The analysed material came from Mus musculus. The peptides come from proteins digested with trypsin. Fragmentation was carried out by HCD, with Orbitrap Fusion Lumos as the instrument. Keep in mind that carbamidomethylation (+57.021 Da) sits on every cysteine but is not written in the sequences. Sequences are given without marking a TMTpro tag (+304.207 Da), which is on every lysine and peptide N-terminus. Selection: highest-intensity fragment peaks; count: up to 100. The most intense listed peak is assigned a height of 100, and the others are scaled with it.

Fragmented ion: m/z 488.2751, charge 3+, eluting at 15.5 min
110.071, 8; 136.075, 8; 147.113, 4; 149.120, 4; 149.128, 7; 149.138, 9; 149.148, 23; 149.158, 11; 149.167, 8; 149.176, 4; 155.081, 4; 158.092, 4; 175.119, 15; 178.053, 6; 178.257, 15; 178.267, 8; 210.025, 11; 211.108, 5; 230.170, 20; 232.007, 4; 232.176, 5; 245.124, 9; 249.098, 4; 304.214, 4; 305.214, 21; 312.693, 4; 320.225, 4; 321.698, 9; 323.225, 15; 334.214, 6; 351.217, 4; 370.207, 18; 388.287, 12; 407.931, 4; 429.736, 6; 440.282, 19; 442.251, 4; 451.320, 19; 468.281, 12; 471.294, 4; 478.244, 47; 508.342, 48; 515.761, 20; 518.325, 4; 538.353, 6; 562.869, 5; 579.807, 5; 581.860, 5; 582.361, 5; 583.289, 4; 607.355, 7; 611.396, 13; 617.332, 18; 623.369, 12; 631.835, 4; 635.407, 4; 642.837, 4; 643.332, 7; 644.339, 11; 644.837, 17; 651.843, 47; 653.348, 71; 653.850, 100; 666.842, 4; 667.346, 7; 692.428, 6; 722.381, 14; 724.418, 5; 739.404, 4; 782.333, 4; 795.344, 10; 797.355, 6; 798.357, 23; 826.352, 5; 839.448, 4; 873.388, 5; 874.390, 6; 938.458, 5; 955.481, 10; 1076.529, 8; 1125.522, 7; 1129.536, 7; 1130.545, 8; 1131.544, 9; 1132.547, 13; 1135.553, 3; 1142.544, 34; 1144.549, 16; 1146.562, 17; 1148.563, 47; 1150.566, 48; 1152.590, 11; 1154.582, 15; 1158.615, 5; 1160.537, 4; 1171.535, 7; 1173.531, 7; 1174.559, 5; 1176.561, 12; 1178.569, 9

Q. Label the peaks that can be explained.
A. {"451.320": "y1+ +K", "508.342": "y2+ +G", "623.369": "y3+ +D", "724.418": "y4+ +T", "839.448": "y5+ +D", "468.281": "b1+ +Y", "312.693": "b2++ +R", "739.404": "b3+ +D", "370.207": "b3++", "955.481": "b5+ +TD", "478.244": "b5++", "607.355": "b2-NH3+", "722.381": "b3-NH3+", "938.458": "b5-NH3+", "440.282": "a1+", "136.075": "Imm-Y", "305.214": "intact tag"}

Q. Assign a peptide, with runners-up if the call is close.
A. YRDTDGK [high, 99%]

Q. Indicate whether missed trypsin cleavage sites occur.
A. 1 altogether: after R2.

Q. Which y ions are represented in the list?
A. y1, y2, y3, y4 and y5.

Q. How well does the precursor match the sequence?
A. The calculated m/z equals 488.2764; accordingly, the error equals -2.6 ppm.

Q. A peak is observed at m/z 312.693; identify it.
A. At m/z 312.693 the ion is b2++, which denotes the first 2 residues (YR), charge 2+.